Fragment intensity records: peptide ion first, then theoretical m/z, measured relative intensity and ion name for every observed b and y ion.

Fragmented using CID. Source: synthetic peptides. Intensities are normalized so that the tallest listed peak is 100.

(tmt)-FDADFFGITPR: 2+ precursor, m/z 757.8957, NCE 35
(272.172, 6) = y2
(373.219, 7) = y3
(377.239, 9) = b1
(486.303, 3) = y4
(492.266, 51) = b2
(543.325, 5) = y5
(563.303, 6) = b3
(569.780, 2) = y10++
(678.330, 100) = b4
(690.393, 10) = y6
(825.398, 12) = b5
(837.462, 95) = y7
(952.489, 8) = y8
(972.466, 11) = b6
(1023.526, 48) = y9
(1029.488, 26) = b7
(1138.553, 20) = y10
(1142.572, 15) = b8
(1243.620, 13) = b9
(1340.672, 16) = b10

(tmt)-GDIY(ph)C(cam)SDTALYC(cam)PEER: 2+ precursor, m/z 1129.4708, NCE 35
(402.219, 42) = b2
(433.204, 3) = y3
(515.303, 15) = b3
(530.257, 37) = y4
(569.763, 1) = y9++
(627.277, 2) = y10++
(670.793, 2) = y11++
(690.288, 68) = y5
(750.808, 2) = y12++
(758.332, 28) = b4
(853.351, 63) = y6
(872.323, 5) = y13++
(918.363, 14) = b5
(928.865, 4) = y14++
(966.435, 61) = y7
(986.379, 5) = y15++
(1005.395, 13) = b6
(1037.472, 36) = y8
(1120.422, 60) = b7
(1138.520, 100) = y9
(1221.470, 10) = b8
(1253.547, 17) = y10
(1292.507, 21) = b9
(1340.579, 16) = y11
(1405.591, 47) = b10
(1500.609, 14) = y12
(1568.654, 52) = b11
(1728.685, 28) = b12
(1743.639, 9) = y13
(1856.723, 24) = y14
(1954.780, 10) = b14
(1971.750, 4) = y15

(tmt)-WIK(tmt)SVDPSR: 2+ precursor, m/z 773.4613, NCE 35
(359.204, 56) = y3
(416.250, 2) = b1
(474.231, 1) = y4
(529.334, 2) = b2
(565.840, 1) = y8++
(573.299, 1) = y5
(594.363, 8) = b6++
(660.331, 4) = y6
(686.405, 3) = b8++
(886.591, 2) = b3
(973.624, 2) = b4
(1017.589, 2) = y7
(1072.692, 3) = b5
(1130.673, 2) = y8
(1187.719, 100) = b6
(1371.804, 3) = b8

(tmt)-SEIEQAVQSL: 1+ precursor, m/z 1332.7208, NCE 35
(446.245, 11) = b2
(559.329, 11) = b3
(688.371, 29) = b4
(816.430, 53) = b5
(887.467, 92) = b6
(986.536, 100) = b7
(1114.594, 76) = b8
(1201.626, 35) = b9

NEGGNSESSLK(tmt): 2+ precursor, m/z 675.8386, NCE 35
(244.093, 11) = b2
(301.114, 5) = b3
(358.136, 7) = b4
(376.276, 90) = y1
(396.737, 5) = y5++
(440.253, 1) = y6++
(472.179, 18) = b5
(489.360, 36) = y2
(497.274, 10) = y7++
(525.785, 7) = y8++
(554.296, 39) = y9++
(559.211, 14) = b6
(576.392, 57) = y3
(618.817, 38) = y10++
(663.424, 100) = y4
(688.253, 10) = b7
(775.285, 10) = b8
(792.466, 39) = y5
(862.317, 11) = b9
(879.498, 38) = y6
(975.401, 25) = b10
(993.541, 14) = y7
(1050.563, 11) = y8
(1107.584, 28) = y9
(1236.627, 1) = y10

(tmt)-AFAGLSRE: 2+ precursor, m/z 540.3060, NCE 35
(301.207, 31) = b1
(304.162, 4) = y2
(390.206, 1) = y7++
(391.194, 5) = y3
(448.276, 30) = b2
(466.779, 100) = b7++
(504.278, 7) = y4
(519.313, 43) = b3
(561.299, 21) = y5
(576.334, 46) = b4
(632.336, 28) = y6
(689.418, 77) = b5
(776.450, 37) = b6
(779.405, 52) = y7

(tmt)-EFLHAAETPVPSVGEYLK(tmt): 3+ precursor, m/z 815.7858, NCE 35
(376.276, 13) = y1
(378.716, 12) = b4++
(414.234, 14) = b5++
(449.753, 13) = b6++
(489.360, 14) = y2
(506.281, 2) = b2
(514.274, 31) = b7++
(561.324, 39) = y8++
(564.798, 38) = b8++
(613.324, 13) = b9++
(619.365, 9) = b3
(652.423, 14) = y3
(659.384, 14) = y10++
(662.859, 100) = b10++
(709.908, 5) = y11++
(711.385, 3) = b11++
(754.901, 6) = b12++
(756.424, 10) = b4
(781.466, 8) = y4
(804.435, 7) = b13++
(827.461, 6) = b5
(832.946, 8) = b14++
(838.487, 37) = y5
(845.467, 4) = y14++
(897.467, 15) = b15++
(898.498, 7) = b6
(913.996, 1) = y15++
(937.556, 11) = y6
(970.538, 1) = y16++
(978.999, 13) = b16++
(1024.588, 4) = y7
(1027.541, 8) = b7
(1035.541, 15) = b17++
(1044.072, 1) = y17++
(1121.640, 84) = y8
(1128.589, 17) = b8
(1220.709, 3) = y9
(1317.762, 23) = y10
(1324.710, 20) = b10
(1418.809, 3) = y11

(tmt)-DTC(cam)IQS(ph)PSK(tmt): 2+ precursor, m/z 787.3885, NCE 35
(345.197, 9) = b1
(376.276, 16) = y1
(428.212, 2) = y5++
(446.245, 4) = b2
(463.308, 3) = y2
(560.361, 100) = y3
(606.275, 5) = b3
(615.294, 3) = y8++
(719.360, 9) = b4
(727.359, 6) = y4
(847.418, 12) = b5
(968.502, 3) = y6
(1014.417, 3) = b6
(1198.501, 1) = b8
(1229.580, 8) = y8

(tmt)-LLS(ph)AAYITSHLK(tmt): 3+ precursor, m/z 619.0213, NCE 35
(188.642, 1) = y1++
(245.184, 2) = y2++
(313.713, 32) = y3++
(343.254, 11) = b1
(357.229, 16) = y4++
(376.276, 100) = y1
(407.753, 28) = y5++
(456.338, 10) = b2
(464.295, 21) = y6++
(489.360, 88) = y2
(545.827, 27) = y7++
(581.345, 66) = y8++
(623.337, 2) = b3
(626.419, 43) = y3
(683.852, 15) = b10++
(694.374, 4) = b4
(700.363, 8) = y10++
(713.451, 33) = y4
(740.394, 32) = b11++
(756.905, 3) = y11++
(765.411, 24) = b5
(814.498, 33) = y5
(927.582, 5) = y6
(928.474, 28) = b6
(1041.558, 10) = b7
(1090.646, 2) = y7

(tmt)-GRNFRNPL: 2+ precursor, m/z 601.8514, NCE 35
(229.155, 9) = y2
(343.198, 6) = y3
(352.706, 2) = b4++
(430.756, 49) = b5++
(443.293, 15) = b2
(458.759, 13) = y7++
(487.778, 100) = b6++
(499.299, 6) = y4
(536.304, 57) = b7++
(557.336, 81) = b3
(646.367, 11) = y5
(704.404, 6) = b4
(760.410, 15) = y6
(860.505, 9) = b5
(974.548, 2) = b6

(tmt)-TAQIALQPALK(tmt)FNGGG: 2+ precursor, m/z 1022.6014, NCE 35
(331.218, 4) = b1
(402.255, 7) = b2
(530.314, 33) = b3
(643.398, 27) = b4
(714.435, 41) = b5
(797.508, 27) = b11++
(808.451, 15) = y6
(821.978, 1) = y14++
(827.519, 39) = b6
(857.496, 4) = y15++
(871.042, 15) = b12++
(921.536, 9) = y7
(928.064, 17) = b13++
(955.577, 77) = b7
(956.575, 54) = b14++
(985.085, 15) = b15++
(992.573, 8) = y8
(1052.630, 1) = b8
(1089.625, 100) = y9
(1123.667, 4) = b9
(1217.684, 19) = y10
(1236.751, 4) = b10
(1330.768, 15) = y11
(1401.805, 22) = y12
(1514.889, 7) = y13
(1642.948, 3) = y14
(1713.985, 2) = y15

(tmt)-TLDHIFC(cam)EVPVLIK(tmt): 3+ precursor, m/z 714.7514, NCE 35
(348.698, 2) = b4++
(376.276, 6) = y1
(399.786, 8) = y5++
(405.240, 3) = b5++
(478.774, 3) = b6++
(489.360, 10) = y2
(558.789, 4) = b7++
(559.329, 4) = b3
(602.444, 9) = y3
(623.310, 34) = b8++
(672.845, 100) = b9++
(696.388, 4) = b4
(701.512, 2) = y4
(721.371, 1) = b10++
(770.905, 10) = b11++
(798.565, 69) = y5
(809.472, 5) = b5
(827.447, 11) = b12++
(883.989, 5) = b13++
(897.633, 3) = y6
(956.540, 3) = b6
(1026.676, 1) = y7
(1344.682, 7) = b9

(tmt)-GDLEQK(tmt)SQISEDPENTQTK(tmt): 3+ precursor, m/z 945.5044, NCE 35
(376.276, 2) = y1
(402.219, 3) = b2
(477.323, 2) = y2
(515.303, 1) = b3
(565.335, 1) = b6++
(605.382, 2) = y3
(608.851, 2) = b7++
(644.345, 3) = b4
(672.880, 10) = b8++
(706.430, 3) = y4
(729.422, 6) = b9++
(772.404, 2) = b5
(772.938, 4) = b10++
(820.473, 4) = y5
(837.459, 9) = b11++
(894.973, 100) = b12++
(1008.020, 4) = b14++
(1032.055, 1) = y14++
(1046.568, 41) = y7
(1065.042, 3) = b15++
(1115.566, 1) = b16++
(1161.595, 4) = y8
(1179.595, 1) = b17++
(1216.694, 3) = b7
(1230.119, 1) = b18++
(1377.670, 3) = y10
(1788.938, 2) = b12

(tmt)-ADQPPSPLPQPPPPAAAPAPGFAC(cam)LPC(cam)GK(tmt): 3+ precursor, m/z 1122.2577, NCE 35
(416.234, 1) = b2
(544.293, 3) = b3
(668.341, 13) = y10++
(690.381, 12) = y4
(752.386, 21) = y12++
(787.905, 3) = y13++
(803.465, 3) = y5
(825.430, 4) = b6
(955.995, 2) = y17++
(963.495, 3) = y6
(1004.521, 5) = y18++
(1034.532, 5) = y7
(1035.567, 21) = b8
(1053.047, 100) = y19++
(1181.601, 1) = y8
(1260.679, 57) = b10
(1270.671, 5) = y23++
(1335.675, 11) = y10
(1357.731, 3) = b11
(1411.240, 2) = y26++
(1503.765, 16) = y12
(1574.802, 4) = y13
(1645.839, 1) = y14
(1790.964, 2) = b16
(1862.001, 6) = b17